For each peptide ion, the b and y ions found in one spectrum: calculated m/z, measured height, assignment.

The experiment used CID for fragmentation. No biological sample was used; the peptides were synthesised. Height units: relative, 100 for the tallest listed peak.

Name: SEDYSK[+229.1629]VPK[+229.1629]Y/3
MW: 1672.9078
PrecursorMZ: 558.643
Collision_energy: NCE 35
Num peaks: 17
182.081 2 y1
217.082 1 b2
318.700 11 y3²⁺
332.109 2 b3
470.235 19 b6²⁺
495.172 2 b4
519.769 71 b7²⁺
539.339 3 y2
546.863 4 y5²⁺
590.379 5 y6²⁺
636.392 100 y3
671.910 3 y7²⁺
729.424 5 y8²⁺
735.460 6 y4
746.924 2 b9²⁺
939.462 1 b6
1038.531 4 b7

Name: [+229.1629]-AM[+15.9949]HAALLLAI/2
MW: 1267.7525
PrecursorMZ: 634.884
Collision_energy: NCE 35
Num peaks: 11
364.192 4 b5²⁺
420.734 23 b6²⁺
477.276 67 b7²⁺
533.818 81 b8²⁺
569.336 100 b9²⁺
585.302 1 b3
613.428 2 y6
656.339 1 b4
727.376 2 b5
840.460 3 b6
953.544 4 b7

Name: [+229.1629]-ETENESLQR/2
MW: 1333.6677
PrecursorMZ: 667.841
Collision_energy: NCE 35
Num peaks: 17
252.150 2 y4²⁺
303.178 5 y2
359.213 37 b1
416.262 10 y3
438.215 1 y7²⁺
460.260 13 b2
503.294 93 y4
589.303 45 b3
632.336 13 y5
703.346 18 b4
746.379 53 y6
832.389 100 b5
875.422 13 y7
919.421 45 b6
976.469 53 y8
1032.505 35 b7
1160.563 46 b8

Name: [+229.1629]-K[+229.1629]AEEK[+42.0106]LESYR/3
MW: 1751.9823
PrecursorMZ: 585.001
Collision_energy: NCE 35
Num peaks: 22
175.119 5 y1
294.218 8 b1²⁺
329.736 6 b2²⁺
338.182 3 y2
394.258 25 b3²⁺
425.214 41 y3
458.779 30 b4²⁺
543.832 43 b5²⁺
554.257 12 y4
600.374 45 b6²⁺
658.465 1 b2
664.895 100 b7²⁺
667.341 13 y5
708.411 26 b8²⁺
787.508 2 b3
789.943 22 b9²⁺
837.446 15 y6
916.550 3 b4
966.489 12 y7
1086.656 1 b5
1095.532 3 y8
1166.569 7 y9

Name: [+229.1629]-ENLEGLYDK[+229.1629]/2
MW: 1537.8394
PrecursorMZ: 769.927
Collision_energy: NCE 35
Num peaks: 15
359.213 16 b1
376.276 98 y1
473.256 20 b2
491.303 13 y2
586.340 20 b3
654.366 23 y3
715.382 57 b4
772.404 2 b5
824.472 59 y5
885.488 21 b6
953.514 19 y6
1048.551 10 b7
1066.598 10 y7
1163.578 100 b8
1180.641 17 y8

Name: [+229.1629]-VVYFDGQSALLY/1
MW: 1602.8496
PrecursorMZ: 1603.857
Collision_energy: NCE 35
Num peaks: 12
591.370 13 b3
738.439 21 b4
853.466 100 b5
910.487 6 b6
1013.494 3 y9
1038.546 16 b7
1125.578 12 b8
1176.557 3 y10
1196.615 28 b9
1275.626 1 y11
1309.699 61 b10
1422.783 94 b11

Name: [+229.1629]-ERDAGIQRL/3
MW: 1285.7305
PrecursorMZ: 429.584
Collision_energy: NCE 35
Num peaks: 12
351.193 6 b4²⁺
359.213 19 b1
379.703 19 b5²⁺
386.719 100 y7²⁺
416.262 56 y3
436.245 69 b6²⁺
464.770 25 y8²⁺
500.275 88 b7²⁺
529.346 25 y4
586.367 50 y5
657.404 56 y6
772.431 6 y7

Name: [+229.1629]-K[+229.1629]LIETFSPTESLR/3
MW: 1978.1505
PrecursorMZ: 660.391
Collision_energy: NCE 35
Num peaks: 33
288.203 2 y2
294.218 25 b1²⁺
350.760 50 b2²⁺
351.693 16 y6²⁺
375.235 30 y3
395.209 1 y7²⁺
407.302 60 b3²⁺
471.823 100 b4²⁺
504.278 5 y4
522.347 55 b5²⁺
587.428 16 b1
595.881 44 b6²⁺
605.325 11 y5
639.397 64 b7²⁺
640.330 43 y11²⁺
687.924 3 b8²⁺
700.512 4 b2
702.378 54 y6
738.447 11 b9²⁺
789.410 56 y7
802.969 38 b10²⁺
813.596 5 b3
846.485 17 b11²⁺
903.027 19 b12²⁺
936.479 26 y8
942.639 7 b4
1037.526 33 y9
1043.687 4 b5
1166.569 32 y10
1190.755 5 b6
1277.787 10 b7
1279.653 9 y11
1392.737 5 y12

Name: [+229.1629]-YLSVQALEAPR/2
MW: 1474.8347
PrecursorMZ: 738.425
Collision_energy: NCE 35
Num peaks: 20
272.172 8 y2
343.209 64 y3
392.719 5 y7²⁺
393.234 63 b1
472.251 10 y4
506.318 42 b2
585.336 12 y5
593.350 37 b3
656.373 20 y6
692.418 25 b4
784.431 34 y7
820.477 37 b5
883.500 25 y8
891.514 46 b6
970.532 83 y9
1004.598 30 b7
1083.616 84 y10
1133.640 100 b8
1204.677 41 b9
1301.730 5 b10